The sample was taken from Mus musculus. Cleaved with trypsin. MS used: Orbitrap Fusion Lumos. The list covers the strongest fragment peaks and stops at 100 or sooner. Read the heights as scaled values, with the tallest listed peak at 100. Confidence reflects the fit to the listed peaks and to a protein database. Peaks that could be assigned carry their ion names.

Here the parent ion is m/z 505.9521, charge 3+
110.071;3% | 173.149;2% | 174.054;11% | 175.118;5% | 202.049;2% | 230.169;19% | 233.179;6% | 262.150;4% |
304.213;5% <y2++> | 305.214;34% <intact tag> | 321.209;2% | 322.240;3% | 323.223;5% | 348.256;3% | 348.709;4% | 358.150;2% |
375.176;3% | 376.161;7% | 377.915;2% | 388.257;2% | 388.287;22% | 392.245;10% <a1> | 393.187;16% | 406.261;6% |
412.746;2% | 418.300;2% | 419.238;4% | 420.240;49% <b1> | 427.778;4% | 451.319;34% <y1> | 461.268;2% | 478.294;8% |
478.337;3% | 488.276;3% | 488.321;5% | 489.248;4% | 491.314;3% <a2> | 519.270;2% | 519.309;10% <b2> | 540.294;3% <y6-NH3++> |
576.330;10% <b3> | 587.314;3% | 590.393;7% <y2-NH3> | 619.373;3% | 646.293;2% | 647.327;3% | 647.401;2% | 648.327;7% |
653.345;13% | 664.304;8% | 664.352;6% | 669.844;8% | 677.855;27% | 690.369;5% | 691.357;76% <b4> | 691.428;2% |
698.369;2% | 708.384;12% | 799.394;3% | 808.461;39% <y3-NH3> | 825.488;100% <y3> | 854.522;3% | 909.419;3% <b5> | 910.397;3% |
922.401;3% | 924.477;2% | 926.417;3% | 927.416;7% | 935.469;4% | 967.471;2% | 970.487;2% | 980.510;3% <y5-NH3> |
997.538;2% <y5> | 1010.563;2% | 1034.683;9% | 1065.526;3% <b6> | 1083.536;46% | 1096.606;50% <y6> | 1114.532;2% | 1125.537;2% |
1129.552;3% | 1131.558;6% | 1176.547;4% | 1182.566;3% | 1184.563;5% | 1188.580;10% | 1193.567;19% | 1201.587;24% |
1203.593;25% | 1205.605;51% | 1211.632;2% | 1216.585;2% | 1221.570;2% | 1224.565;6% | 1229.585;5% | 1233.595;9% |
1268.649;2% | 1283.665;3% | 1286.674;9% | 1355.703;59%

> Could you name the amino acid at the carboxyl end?
K, lysine.

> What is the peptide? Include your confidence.
(tmtpro)-DVGDW(diox)RK(tmtpro)
Assignment confidence: probable

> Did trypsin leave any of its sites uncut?
1 (after R6).